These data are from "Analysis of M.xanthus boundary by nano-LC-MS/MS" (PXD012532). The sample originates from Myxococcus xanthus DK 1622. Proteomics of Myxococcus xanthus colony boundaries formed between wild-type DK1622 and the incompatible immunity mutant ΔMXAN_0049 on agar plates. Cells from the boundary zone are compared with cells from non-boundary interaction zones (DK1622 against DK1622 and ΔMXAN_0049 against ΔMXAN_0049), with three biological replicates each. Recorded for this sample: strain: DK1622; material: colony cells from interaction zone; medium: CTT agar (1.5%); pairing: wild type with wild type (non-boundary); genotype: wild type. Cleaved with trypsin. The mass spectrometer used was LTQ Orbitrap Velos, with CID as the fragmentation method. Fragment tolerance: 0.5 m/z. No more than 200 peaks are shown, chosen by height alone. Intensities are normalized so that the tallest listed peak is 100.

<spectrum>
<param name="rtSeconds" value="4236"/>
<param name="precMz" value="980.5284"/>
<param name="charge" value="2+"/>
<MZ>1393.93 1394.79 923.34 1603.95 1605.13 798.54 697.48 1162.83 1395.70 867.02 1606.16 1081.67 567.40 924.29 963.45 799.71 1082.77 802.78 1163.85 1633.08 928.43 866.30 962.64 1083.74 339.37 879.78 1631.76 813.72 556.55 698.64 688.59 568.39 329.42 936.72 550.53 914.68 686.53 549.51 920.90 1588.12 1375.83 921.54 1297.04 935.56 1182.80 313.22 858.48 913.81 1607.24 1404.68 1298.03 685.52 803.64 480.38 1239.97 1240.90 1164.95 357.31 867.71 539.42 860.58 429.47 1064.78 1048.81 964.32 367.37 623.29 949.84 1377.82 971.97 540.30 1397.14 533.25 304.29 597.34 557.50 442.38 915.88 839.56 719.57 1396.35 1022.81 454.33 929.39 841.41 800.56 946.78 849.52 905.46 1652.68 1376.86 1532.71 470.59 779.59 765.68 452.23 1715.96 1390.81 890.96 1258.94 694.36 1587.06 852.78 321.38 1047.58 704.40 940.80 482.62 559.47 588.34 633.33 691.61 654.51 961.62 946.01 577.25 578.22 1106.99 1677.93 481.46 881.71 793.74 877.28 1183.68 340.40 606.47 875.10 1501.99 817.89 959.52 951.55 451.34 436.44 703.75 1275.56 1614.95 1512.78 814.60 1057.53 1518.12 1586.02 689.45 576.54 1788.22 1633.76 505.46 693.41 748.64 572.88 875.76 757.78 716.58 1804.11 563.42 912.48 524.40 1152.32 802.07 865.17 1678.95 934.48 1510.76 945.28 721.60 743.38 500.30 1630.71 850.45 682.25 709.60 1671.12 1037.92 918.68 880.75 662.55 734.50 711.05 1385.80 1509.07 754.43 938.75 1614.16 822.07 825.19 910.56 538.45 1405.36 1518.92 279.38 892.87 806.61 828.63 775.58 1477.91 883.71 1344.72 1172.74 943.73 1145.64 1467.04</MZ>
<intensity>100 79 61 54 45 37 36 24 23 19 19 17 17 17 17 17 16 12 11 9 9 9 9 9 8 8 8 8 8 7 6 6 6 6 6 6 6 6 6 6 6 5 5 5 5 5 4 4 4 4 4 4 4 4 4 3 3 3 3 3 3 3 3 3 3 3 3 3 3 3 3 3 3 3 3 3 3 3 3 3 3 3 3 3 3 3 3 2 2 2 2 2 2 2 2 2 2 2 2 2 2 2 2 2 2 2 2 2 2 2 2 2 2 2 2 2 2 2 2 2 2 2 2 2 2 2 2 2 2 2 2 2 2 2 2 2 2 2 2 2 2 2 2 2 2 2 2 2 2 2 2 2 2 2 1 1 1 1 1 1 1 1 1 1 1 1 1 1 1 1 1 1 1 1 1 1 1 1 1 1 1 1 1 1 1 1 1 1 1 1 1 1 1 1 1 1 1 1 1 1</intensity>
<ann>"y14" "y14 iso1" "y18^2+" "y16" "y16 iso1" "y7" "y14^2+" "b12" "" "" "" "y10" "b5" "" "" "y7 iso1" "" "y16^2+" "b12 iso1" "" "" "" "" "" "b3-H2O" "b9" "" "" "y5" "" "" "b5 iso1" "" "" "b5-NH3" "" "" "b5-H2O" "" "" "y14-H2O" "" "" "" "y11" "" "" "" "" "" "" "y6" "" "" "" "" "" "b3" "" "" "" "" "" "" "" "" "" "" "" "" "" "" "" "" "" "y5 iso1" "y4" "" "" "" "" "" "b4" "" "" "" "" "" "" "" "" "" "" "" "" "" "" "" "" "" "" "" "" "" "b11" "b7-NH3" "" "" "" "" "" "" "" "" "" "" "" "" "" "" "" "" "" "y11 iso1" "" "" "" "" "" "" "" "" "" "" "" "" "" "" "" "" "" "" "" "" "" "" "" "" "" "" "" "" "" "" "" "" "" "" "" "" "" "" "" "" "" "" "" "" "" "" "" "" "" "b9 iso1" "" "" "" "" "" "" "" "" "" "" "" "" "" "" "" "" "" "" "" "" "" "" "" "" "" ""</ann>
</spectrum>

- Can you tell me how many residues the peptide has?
  19 residues in total.

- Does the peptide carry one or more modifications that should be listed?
  No, none.

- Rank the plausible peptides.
  DIKPIPGGTPADLENLPGR, 99%

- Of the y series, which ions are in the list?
  y4, y5, y6, y7, y10, y11, y14, y16 and y18.